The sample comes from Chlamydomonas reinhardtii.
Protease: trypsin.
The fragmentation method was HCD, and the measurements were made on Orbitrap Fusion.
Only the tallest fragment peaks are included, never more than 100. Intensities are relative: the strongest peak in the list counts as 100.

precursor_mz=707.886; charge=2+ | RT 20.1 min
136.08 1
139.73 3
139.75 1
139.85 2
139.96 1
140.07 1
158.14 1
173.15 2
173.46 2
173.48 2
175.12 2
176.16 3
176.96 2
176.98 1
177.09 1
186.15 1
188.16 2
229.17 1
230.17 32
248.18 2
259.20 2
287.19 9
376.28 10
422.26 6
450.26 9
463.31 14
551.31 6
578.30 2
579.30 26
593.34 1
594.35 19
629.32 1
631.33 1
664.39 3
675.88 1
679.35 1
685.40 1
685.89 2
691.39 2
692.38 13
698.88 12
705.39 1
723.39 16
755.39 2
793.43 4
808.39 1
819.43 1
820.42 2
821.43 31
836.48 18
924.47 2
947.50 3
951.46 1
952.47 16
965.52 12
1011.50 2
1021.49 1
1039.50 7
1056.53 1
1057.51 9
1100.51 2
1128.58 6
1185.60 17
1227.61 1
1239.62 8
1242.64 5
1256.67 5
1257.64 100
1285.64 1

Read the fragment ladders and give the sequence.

The precursor ion (m/z 707.886, charge 2+) has a neutral mass of 1413.757 Da.

y series, read from the C-terminus, starting from water plus a proton (19.018):
y1 376.28: +357.26 = K(+229.16)
y2 463.31: +87.03 = S
y3 594.35: +131.04 = M
y4 723.39: +129.04 = E
y5 836.48: +113.09 = L/I
y6 965.52: +129.04 = E
y7 1128.58: +163.06 = Y
MH+ exceeds the last y ion by 286.18, corresponding to G with the terminal +229.16

b series | from N-terminus | start H+ (1.007):
b1 287.19: +286.18 = G with the terminal +229.16
b2 450.26: +163.07 = Y
b3 579.30: +129.04 = E
b4 692.38: +113.08 = L/I
b5 821.43: +129.05 = E
b6 952.47: +131.04 = M
b7 1039.50: +87.03 = S
From the last b ion up to MH+ less water: 357.25 = K(+229.16)

Peptide matched to the spectrum: [TMT6plex]-GYELEMSK[TMT6plex], computed mass 1413.758 Da. The ladders do not distinguish L from I.

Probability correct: 99%
Fragment annotation: 136.08 is Y immonium, 230.17 is tag ion, 259.20 is a1+, 287.19 is b1+, 376.28 is y1+, 422.26 is a2+, 450.26 is b2+, 463.31 is y2+, 551.31 is a3+, 579.30 is b3+, 594.35 is y3+, 664.39 is a4+, 692.38 is b4+, 698.88 is precursor-H2O++, 723.39 is y4+, 793.43 is a5+, 821.43 is b5+, 836.48 is y5+, 924.47 is a6+, 952.47 is b6+, 965.52 is y6+, 1011.50 is a7+, 1021.49 is b7-H2O+, 1039.50 is b7+, 1128.58 is y7+